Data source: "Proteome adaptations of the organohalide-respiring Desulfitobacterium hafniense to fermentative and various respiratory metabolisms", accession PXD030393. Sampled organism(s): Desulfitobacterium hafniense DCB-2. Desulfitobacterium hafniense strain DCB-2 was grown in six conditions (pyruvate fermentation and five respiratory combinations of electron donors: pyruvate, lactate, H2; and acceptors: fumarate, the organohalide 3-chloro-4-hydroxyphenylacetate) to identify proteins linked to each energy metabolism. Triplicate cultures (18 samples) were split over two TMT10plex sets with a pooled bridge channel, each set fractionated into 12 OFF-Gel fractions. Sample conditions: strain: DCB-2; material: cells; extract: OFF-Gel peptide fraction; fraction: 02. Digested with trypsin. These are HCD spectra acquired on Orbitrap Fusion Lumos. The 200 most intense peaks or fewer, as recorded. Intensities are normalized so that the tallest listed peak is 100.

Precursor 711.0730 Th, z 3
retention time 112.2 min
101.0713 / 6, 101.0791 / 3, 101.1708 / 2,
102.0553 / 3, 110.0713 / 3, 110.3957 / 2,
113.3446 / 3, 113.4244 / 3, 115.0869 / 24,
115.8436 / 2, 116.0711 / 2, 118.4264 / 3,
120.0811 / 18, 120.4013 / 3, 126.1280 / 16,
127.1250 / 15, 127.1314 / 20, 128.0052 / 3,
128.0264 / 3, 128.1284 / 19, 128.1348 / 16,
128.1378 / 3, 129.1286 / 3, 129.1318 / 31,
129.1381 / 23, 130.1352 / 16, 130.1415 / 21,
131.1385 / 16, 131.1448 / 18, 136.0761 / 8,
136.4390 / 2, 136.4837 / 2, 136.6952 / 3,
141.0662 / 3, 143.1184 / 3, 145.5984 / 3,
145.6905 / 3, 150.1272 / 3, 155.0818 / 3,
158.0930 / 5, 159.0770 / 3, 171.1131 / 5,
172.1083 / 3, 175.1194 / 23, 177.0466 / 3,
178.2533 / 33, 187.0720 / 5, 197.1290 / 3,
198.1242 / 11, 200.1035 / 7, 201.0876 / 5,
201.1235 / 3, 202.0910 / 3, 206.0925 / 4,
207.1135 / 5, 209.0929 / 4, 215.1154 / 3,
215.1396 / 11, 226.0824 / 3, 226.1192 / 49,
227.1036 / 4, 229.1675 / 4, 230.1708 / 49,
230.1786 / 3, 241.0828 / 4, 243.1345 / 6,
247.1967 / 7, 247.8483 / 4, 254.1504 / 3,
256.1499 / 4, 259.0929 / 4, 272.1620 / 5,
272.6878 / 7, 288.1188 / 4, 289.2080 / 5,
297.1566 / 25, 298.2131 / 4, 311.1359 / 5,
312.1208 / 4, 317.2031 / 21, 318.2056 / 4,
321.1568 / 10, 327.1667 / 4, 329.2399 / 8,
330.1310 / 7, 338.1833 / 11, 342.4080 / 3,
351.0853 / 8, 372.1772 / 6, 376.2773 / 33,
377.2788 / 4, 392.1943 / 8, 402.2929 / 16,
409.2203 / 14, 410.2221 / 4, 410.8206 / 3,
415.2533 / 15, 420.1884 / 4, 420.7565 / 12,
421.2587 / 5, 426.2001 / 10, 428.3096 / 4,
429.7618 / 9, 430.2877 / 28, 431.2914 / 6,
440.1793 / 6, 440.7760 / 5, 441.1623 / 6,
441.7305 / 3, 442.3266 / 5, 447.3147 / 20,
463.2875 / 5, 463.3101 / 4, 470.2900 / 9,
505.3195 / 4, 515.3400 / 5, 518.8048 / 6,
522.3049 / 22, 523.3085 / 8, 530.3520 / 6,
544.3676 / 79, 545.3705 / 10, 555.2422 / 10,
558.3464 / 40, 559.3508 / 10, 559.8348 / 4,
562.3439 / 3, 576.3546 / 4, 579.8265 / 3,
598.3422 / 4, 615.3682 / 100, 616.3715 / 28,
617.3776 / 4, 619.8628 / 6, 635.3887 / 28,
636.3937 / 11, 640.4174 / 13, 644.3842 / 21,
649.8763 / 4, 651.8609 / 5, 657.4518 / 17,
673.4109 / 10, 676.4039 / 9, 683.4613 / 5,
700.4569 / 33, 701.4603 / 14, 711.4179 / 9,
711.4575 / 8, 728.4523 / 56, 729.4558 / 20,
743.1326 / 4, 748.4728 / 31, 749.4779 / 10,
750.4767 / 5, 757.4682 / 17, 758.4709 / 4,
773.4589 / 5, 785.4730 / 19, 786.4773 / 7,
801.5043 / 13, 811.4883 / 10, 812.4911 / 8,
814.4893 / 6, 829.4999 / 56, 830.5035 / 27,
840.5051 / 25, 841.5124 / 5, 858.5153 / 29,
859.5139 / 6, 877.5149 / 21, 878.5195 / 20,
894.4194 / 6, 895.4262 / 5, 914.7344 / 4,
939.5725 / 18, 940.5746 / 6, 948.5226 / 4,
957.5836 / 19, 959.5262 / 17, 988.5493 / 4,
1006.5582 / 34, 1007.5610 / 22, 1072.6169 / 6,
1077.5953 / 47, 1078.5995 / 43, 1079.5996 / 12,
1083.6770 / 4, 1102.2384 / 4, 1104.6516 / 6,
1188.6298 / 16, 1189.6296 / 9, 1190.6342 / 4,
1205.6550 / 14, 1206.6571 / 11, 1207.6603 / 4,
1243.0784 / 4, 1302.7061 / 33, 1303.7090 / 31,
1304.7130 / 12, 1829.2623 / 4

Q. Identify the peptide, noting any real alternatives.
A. [TMT6plex]-SIQGLTPQAEEILLAYR
Posterior probability: 0.99

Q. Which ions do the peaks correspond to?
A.
101.0713,imm(Q)
102.0553,imm(E)
126.1280,reporter
127.1250,reporter
127.1314,reporter
128.1284,reporter
128.1348,reporter
128.1378,reporter
129.1286,reporter
129.1318,reporter
129.1381,reporter
130.1352,reporter
130.1415,reporter
131.1385,reporter
131.1448,reporter
136.0761,imm(Y)
143.1184,internal GL-CO
158.0930,y1-NH3
171.1131,internal GL
172.1083,internal QA-CO
175.1194,y1
197.1290,internal LT-H2O
198.1242,internal PQ-CO
200.1035,internal QA
201.0876,internal AE
215.1396,internal LT
226.1192,internal PQ
230.1708,whole tag
241.0828,internal EE-H2O
243.1345,internal EI
254.1504,internal GLT-H2O
259.0929,internal EE
272.1620,internal GLT
289.2080,a1
297.1566,internal PQA
298.2131,internal LLA
312.1208,internal AEE-H2O
317.2031,b1
318.2056,b1 13C
321.1568,y2-NH3
327.1667,internal TPQ
330.1310,internal AEE
338.1833,y2
372.1772,internal EEI
392.1943,y3-NH3
402.2929,a2
409.2203,y3
410.2221,y3 13C
426.2001,internal PQAE
430.2877,b2
431.2914,b2 13C
522.3049,y4
523.3085,y4 13C
530.3520,a3
555.2422,internal PQAEE
558.3464,b3
559.3508,b3 13C
598.3422,b4-NH3
615.3682,b4
616.3715,b4 13C
617.3776,b4 13C2
635.3887,y5
636.3937,y5 13C
651.8609,y11^2
700.4569,a5
701.4603,a5 13C
728.4523,b5
729.4558,b5 13C
748.4728,y6
749.4779,y6 13C
750.4767,y6 13C2
801.5043,a6
811.4883,b6-H2O
812.4911,b6-H2O 13C
829.4999,b6
830.5035,b6 13C
877.5149,y7
878.5195,y7 13C
988.5493,y8-H2O
1006.5582,y8
1007.5610,y8 13C
1077.5953,y9
1078.5995,y9 13C
1079.5996,y9 13C2
1188.6298,y10-NH3
1189.6296,y10-NH3 13C
1190.6342,y10-NH3 13C2
1205.6550,y10
1206.6571,y10 13C
1207.6603,y10 13C2
1302.7061,y11
1303.7090,y11 13C
1304.7130,y11 13C2

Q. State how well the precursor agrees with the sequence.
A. theoretical_mz=711.0702; error=+3.9 ppm.